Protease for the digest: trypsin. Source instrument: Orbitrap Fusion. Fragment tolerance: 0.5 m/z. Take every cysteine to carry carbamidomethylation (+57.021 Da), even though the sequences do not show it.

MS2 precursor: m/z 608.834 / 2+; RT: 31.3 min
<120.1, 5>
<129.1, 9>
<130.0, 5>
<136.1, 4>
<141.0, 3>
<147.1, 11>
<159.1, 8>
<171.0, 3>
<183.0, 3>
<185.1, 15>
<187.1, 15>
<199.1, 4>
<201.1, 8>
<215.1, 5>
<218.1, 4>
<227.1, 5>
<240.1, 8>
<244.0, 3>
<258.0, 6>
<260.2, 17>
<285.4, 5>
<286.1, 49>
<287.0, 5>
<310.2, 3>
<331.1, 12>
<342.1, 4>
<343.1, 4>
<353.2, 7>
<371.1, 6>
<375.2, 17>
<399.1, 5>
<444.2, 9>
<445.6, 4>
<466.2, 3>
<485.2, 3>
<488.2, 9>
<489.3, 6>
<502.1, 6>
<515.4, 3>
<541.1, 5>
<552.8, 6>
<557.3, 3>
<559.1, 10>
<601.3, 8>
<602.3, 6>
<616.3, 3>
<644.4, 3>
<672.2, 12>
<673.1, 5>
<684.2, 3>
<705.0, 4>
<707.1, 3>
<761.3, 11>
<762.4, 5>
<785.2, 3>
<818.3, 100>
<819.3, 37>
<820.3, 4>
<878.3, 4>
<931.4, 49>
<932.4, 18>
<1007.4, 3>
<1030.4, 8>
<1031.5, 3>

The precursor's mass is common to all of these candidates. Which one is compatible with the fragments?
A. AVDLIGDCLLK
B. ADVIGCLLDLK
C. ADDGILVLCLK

Option B. Per candidate, the matched b and y ions number 11 for A, 15 for B and 6 for C.

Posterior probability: 99%
Assigned peaks:
* 147.1 = y1
* 260.2 = y2
* 375.2 = y3
* 488.2 = y4
* 601.3 = y5
* 761.3 = y6
* 818.3 = y7
* 931.4 = y8
* 466.2 = y8 2+
* 1030.4 = y9
* 187.1 = b2
* 286.1 = b3
* 399.1 = b4
* 616.3 = b6
* 129.1 = y1-H2O
* 159.1 = a2
* 258.0 = a3
* 371.1 = a4
* 762.4 = y6 isotope
* 819.3 = y7 isotope
* 932.4 = y8 isotope
* 1031.5 = y9 isotope